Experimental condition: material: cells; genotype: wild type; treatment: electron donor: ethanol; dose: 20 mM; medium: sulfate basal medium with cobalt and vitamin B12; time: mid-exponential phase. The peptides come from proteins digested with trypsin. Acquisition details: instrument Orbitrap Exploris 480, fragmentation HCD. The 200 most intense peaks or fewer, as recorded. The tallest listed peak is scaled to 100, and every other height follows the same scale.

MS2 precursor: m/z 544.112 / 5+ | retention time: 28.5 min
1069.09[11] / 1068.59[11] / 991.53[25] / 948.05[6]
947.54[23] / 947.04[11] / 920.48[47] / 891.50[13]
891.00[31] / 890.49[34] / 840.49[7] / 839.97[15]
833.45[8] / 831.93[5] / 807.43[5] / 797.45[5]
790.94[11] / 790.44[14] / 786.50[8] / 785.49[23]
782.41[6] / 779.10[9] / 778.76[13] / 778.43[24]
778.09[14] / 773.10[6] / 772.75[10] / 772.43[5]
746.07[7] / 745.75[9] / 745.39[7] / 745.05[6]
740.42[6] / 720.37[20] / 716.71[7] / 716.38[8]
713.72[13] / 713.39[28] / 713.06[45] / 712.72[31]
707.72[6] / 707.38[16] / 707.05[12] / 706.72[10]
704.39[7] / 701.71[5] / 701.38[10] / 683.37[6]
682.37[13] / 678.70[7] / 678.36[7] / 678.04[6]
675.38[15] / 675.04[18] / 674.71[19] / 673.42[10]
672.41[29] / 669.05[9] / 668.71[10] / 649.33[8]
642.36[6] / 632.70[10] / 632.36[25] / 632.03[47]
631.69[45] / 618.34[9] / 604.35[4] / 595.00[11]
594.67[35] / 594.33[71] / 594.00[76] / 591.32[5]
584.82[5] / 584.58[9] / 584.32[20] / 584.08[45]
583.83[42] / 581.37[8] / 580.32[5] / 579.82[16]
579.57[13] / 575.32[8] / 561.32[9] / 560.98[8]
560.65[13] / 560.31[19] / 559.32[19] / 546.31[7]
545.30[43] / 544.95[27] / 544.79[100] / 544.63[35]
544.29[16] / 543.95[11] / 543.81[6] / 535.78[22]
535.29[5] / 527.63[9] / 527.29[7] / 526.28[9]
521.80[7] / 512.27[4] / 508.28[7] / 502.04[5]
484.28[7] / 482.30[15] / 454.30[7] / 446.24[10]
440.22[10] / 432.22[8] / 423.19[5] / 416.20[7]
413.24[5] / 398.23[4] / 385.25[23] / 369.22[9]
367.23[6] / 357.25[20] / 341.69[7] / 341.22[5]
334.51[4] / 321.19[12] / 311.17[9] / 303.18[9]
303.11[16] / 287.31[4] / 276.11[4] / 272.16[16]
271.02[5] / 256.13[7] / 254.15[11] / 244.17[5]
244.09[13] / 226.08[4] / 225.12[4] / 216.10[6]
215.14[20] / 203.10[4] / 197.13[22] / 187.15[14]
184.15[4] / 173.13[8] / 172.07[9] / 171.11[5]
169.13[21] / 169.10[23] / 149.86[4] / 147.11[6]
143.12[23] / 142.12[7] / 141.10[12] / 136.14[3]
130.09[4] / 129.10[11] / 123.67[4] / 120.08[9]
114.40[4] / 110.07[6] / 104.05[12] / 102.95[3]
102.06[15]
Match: LTGIPVNELTVEEREKLLHLEQR
ID confidence: very likely, 90%
Alternative assignments: none
PTMs: none
Elemental formula: C119H202N34O38
Monoisotopic mass: 2715.4919 Da
Matched intensity: 47%
Bond coverage: 15 of 22
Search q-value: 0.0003
Protein: Clp protease ClpC (C3Y92_06035, A0A4P6HI48)
Order not fixed by the main ion series: L1-T2, E13-L17, H19-L20, Q22-R23
Peak labels: [(303.18, "y2"), (432.22, "y3"), (682.37, "y5"), (341.69, "y5++"), (398.23, "y6++"), (484.28, "y11+++"), (790.44, "y12++"), (839.97, "y13++"), (560.31, "y13+++"), (890.49, "y14++"), (594.00, "y14+++"), (947.04, "y15++"), (631.69, "y15+++"), (674.71, "y16+++"), (1068.59, "y17++"), (712.72, "y17+++"), (745.75, "y18+++"), (778.09, "y19+++"), (215.14, "b2"), (272.16, "b3"), (385.25, "b4"), (482.30, "b5"), (581.37, "b6"), (778.43, "y6-NH3"), (197.13, "b2-H2O"), (254.15, "b3-H2O"), (367.23, "b4-H2O"), (807.43, "b8-NH3"), (831.93, "b15-H2O++"), (187.15, "a2"), (244.17, "a3"), (357.25, "a4"), (454.30, "a5"), (311.17, "PVN internal"), (369.22, "TGIP internal"), (440.22, "PVNE internal"), (102.06, "imm E"), (110.07, "imm H"), (560.65, "y13+++ M+1"), (560.98, "y13+++ M+2"), (561.32, "y13+++ M+3"), (594.33, "y14+++ M+1"), (594.67, "y14+++ M+2"), (595.00, "y14+++ M+3"), (632.03, "y15+++ M+1"), (632.36, "y15+++ M+2"), (632.70, "y15+++ M+3"), (675.04, "y16+++ M+1"), (675.38, "y16+++ M+2"), (683.37, "y5 M+1"), (713.06, "y17+++ M+1"), (713.39, "y17+++ M+2"), (713.72, "y17+++ M+3"), (790.94, "y12++ M+1"), (891.00, "y14++ M+1"), (891.50, "y14++ M+2"), (947.54, "y15++ M+1"), (948.05, "y15++ M+2"), (1069.09, "y17++ M+1")]